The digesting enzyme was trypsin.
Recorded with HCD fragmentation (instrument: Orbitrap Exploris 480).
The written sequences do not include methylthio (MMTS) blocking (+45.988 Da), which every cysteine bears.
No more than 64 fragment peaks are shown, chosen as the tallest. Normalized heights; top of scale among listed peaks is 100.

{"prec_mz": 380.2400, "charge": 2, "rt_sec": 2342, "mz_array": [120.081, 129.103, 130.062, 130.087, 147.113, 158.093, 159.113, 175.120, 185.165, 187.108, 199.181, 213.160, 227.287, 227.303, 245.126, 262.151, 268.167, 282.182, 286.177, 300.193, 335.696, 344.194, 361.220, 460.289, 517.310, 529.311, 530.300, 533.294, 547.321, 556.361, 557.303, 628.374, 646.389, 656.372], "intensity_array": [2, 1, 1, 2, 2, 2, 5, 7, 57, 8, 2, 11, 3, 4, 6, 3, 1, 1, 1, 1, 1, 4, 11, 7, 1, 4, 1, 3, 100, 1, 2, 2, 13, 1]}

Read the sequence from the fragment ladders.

Charge 2+ and m/z 380.2400 put the neutral mass of the precursor at 758.465 Da.

Starting from water plus a proton (19.018), the y series reads from the C-terminus:
y1 175.120: +156.102 = R
y2 262.151: +87.031 = S
y3 361.220: +99.069 = V
y4 460.289: +99.069 = V
y5 547.321: +87.032 = S
y6 646.389: +99.068 = V
MH+ minus the last y ion: 113.08 = L/I

b ions, from the N-terminus, starting at a proton (1.007):
b2 213.160: +212.153 = a gap that may be L/I + V (this step gives no order)
b3 300.193: +87.033 = S

The matched sequence, LVSVVSR, has a theoretical mass of 758.465 Da. The masses do not tell L from I, so that choice is not read from the ladders.

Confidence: very strong, 99%
Marked peaks: 175.12 y1 | 262.15 y2 | 361.22 y3 | 460.29 y4 | 547.32 y5 | 646.39 y6 | 213.16 b2 | 300.19 b3 | 158.09 y1-NH3 | 245.13 y2-NH3 | 344.19 y3-NH3 | 529.31 y5-H2O | 530.30 y5-NH3 | 628.37 y6-H2O | 282.18 b3-H2O | 185.17 a2 | 159.11 int(VS-CO) | 187.11 int(VS) | 268.17 int(VSV-H2O) | 286.18 int(VSV)